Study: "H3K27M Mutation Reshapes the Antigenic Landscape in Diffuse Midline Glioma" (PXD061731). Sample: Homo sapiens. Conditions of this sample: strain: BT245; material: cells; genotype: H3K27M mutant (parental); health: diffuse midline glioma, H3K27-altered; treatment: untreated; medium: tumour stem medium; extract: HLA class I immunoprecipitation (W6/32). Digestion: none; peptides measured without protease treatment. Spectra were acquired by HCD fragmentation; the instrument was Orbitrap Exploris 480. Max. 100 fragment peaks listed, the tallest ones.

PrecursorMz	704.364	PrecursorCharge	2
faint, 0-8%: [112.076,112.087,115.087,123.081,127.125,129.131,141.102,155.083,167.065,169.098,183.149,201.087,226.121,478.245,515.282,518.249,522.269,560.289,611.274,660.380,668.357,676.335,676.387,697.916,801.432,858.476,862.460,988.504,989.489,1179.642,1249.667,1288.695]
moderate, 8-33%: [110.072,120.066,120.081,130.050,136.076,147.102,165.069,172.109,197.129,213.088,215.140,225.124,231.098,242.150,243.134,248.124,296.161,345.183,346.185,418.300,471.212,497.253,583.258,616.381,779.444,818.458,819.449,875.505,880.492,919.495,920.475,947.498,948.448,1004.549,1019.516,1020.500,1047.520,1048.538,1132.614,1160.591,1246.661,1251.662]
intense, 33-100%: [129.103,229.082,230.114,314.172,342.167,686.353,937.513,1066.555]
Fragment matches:
112.087  Imm-R-NH3
120.066  y1+
136.076  Imm-Y
201.087  a2+
215.140  int. EI-CO
225.124  int. EI-H2O
229.082  b2+
230.114  y2-H2O+
231.098  y2-NH3+
242.150  int. LQ
243.134  int. EI
248.124  y2+
314.172  a3+
342.167  b3+
471.212  b4+
478.245  int. GTYR
611.274  b6-H2O+
616.381  y5+
779.444  y6+
880.492  y7+
919.495  y8-H2O+
937.513  y8+
948.448  b8+
1019.516  a9+
1047.520  b9+
1048.538  y9-H2O+
1066.555  y9+
1160.591  b10+
1179.642  y10+
Assignment: [+42.0106]-GEIEGTYRVLQT
Confidence in the match: secure, 99%
Runners-up: none close
Mods: acetylation on the N-terminus
Molecular formula: C61H98N16O22
Calculated mass: 1406.7042 Da
Intensity explained: 53%
Bond coverage: 10 of 11
Source protein: FERM, ARHGEF and pleckstrin domain-containing protein 2 (FARP2, O94887)
Protein's organism: Homo sapiens
Neutral mass: 1406.713 Da
Order not shown by the fragments: G1-E2